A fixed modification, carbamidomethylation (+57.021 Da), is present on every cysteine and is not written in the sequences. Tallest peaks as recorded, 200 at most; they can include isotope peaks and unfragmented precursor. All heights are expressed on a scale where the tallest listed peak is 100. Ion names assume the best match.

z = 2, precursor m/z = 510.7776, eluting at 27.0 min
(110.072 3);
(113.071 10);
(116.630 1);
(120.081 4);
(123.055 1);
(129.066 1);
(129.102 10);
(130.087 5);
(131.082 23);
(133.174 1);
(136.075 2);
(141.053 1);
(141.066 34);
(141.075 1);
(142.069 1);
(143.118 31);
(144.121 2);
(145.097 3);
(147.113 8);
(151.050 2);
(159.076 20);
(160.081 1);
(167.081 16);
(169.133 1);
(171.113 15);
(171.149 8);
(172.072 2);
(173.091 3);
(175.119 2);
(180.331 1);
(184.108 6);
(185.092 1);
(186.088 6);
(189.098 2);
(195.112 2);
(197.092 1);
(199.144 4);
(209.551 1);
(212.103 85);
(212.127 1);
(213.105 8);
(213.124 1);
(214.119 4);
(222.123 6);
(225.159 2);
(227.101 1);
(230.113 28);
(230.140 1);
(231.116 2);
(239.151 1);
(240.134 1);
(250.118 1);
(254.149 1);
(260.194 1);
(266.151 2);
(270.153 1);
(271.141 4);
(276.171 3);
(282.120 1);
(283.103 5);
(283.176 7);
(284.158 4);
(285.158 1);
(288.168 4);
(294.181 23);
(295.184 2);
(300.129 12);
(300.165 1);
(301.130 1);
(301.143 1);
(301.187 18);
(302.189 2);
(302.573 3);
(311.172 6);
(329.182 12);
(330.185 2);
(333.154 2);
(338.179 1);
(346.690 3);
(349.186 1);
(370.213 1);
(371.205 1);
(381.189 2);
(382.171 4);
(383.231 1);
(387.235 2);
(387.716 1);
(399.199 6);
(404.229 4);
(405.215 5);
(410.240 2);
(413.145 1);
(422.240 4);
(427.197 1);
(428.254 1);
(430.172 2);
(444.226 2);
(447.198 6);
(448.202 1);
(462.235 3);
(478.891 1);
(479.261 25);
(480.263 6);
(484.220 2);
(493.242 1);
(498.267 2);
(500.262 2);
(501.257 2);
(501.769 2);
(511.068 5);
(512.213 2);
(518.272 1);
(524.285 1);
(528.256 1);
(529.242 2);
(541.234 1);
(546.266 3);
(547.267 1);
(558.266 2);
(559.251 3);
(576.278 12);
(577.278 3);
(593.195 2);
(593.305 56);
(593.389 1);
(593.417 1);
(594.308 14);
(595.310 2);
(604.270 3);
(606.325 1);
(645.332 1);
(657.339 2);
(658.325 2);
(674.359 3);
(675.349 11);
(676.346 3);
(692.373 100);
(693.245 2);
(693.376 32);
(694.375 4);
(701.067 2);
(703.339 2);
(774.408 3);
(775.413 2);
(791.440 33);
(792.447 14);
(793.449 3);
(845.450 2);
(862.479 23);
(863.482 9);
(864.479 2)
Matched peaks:
ion	m/z
y(1) +K	147.113
y(2) +F	294.181
y(3) +Q	422.240
y(4) +G	479.261
y(5) +N	593.305
y(6) +V	692.373
y(6)^2	346.690
y(7) +V	791.440
y(8) +A	862.479
b(2) +GT	159.076
b(3) +A	230.113
b(4) +V	329.182
b(5) +V	428.254
y(1)-H2O	129.102
y(1)-NH3	130.087
y(2)-H2O	276.171
y(3)-H2O	404.229
y(3)-NH3	405.215
y(4)-NH3	462.235
y(5)-NH3	576.278
y(6)-NH3	675.349
y(6)-NH3^2	338.179
y(7)-NH3	774.408
y(8)-NH3	845.450
b(2)-H2O	141.066
b(3)-H2O	212.103
b(4)-H2O	311.172
b(5)-H2O	410.240
b(6)-H2O	524.285
a(2)	131.082
a(4)	301.187
prec-H2O^2	501.769
AV-CO internal	143.118
TA-CO internal	145.097
AV internal	171.113
VV-CO internal	171.149
NG internal	172.072
TA internal	173.091
GQ internal	186.088
VV internal	199.144
VN internal	214.119
VNG internal	271.141
NGQ internal	300.129
GQF internal	333.154
VNGQ internal	399.199
NGQF internal	447.198
imm(F)	120.081
b(2)-H2O isotope	142.069
AV-CO internal isotope	144.121
b(2) isotope	160.081
b(3)-H2O isotope	213.105
b(3) isotope	231.116
y(2) isotope	295.184
NGQ internal isotope	301.130
a(4) isotope	302.189
b(4) isotope	330.185
NGQF internal isotope	448.202
y(4) isotope	480.263
y(5)-NH3 isotope	577.278
y(5) isotope	594.308
y(5) 2nd isotope	595.310
y(6)-NH3 isotope	676.346
y(6) isotope	693.376
y(6) 2nd isotope	694.375
y(7)-NH3 isotope	775.413
y(7) isotope	792.447
y(7) 2nd isotope	793.449
y(8) isotope	863.482
y(8) 2nd isotope	864.479
Plausible peptides:
1. GTAVVNGQFK [99%]
Modifications: none | Error: +0.6 ppm | Matched intensity: 82% | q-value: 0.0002 | Protein: thioredoxin-dependent peroxiredoxin (GEV33_009114, A0A8J6LHL4) | Protein's organism: Tenebrio molitor | Residues the ladder does not order: G1-T2

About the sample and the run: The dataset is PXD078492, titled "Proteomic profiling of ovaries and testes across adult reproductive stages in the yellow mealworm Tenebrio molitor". The biological material was derived from Tenebrio molitor. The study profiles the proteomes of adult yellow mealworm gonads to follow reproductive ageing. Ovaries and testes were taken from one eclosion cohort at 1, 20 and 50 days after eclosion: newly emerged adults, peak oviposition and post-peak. Cleavage enzyme: trypsin. MS instrument: Q Exactive HF | fragmentation: HCD.